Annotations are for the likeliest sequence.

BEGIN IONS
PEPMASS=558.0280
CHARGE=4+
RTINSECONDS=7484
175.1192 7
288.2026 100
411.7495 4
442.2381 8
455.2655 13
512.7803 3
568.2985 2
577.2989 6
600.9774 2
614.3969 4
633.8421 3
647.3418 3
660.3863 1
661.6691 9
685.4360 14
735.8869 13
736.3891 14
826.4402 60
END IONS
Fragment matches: y1+ at 175.1192, y2+ at 288.2026, y7++ at 411.7495, y8++ at 455.2655, y9++ at 512.7803, y10-H2O++ at 568.2985, y10++ at 577.2989, y16+++ at 600.9774, y5+ at 614.3969, y11++ at 633.8421, y6+ at 685.4360, y13++ at 735.8869, y13++ iso1 at 736.3891
Putative peptide: NDQADSKGFIEDSHANVLLR (prob. 0.85); NDQADSKGFLEDSHANVLLR (prob. 0.15)
Modified residues: none | Elemental formula: C94H149N29O34 | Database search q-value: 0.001 | From protein: Outer-membrane porin D (oprQ, Q88R66) | Organism: Pseudomonas putida | Measured neutral mass: 2228.083 Da | Peptide ends: one end was not made by the enzyme

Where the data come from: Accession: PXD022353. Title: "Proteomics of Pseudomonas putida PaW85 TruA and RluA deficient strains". The sample material stems from Pseudomonas putida KT2440. Sample details: strain: PaW85 (KT2440 isogenic); material: whole cells; genotype: truA deletion; medium: M9 glucose + casamino acids; time: mid-log phase. Enzymatic digestion was performed using trypsin. Run on LTQ Orbitrap XL.